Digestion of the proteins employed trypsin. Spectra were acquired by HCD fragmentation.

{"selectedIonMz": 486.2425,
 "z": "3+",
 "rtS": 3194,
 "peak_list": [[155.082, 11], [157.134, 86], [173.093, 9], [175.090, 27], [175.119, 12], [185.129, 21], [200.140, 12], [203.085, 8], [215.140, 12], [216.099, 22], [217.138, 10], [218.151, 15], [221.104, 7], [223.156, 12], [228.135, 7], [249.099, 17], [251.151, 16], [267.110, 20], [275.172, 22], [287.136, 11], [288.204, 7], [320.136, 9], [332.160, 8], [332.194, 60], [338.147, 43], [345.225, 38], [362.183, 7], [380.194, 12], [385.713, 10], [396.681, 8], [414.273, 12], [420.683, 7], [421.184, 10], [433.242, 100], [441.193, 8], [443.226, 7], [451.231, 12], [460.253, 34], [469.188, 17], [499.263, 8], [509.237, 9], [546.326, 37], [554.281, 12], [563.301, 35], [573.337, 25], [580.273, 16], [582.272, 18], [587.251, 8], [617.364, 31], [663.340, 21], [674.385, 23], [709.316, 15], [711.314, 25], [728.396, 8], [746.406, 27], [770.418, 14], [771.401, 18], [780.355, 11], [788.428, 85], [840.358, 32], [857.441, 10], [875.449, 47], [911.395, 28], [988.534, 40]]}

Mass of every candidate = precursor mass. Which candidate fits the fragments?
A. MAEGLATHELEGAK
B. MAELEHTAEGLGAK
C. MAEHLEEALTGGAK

Final answer: C, MAEHLEEALTGGAK.

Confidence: high
Explained peaks:
y2 218.15
y3 275.17
y4 332.19
y5 433.24
y6 546.33
y7 617.36
y8 746.41
y9 875.45
y10 988.53
y11^2 563.30
y13^2 663.34
b2 203.09
b4 469.19
b5 582.27
b6 711.31
b7 840.36
b7^2 420.68
b8 911.40
y2-H2O 200.14
y8-H2O 728.40
y9-H2O 857.44
a2 175.09
a4 441.19
a5 554.28
internal AL-CO 157.13
internal AL 185.13
internal LT 215.14
internal TGG 216.10
internal HL-CO 223.16
internal EH-H2O 249.10
internal HL 251.15
internal EH 267.11
internal TGGA 287.14
internal AEH-H2O 320.14
internal AEH 338.15
internal EHL-H2O 362.18
internal EHL 380.19
internal AEHL 451.23
internal EHLE 509.24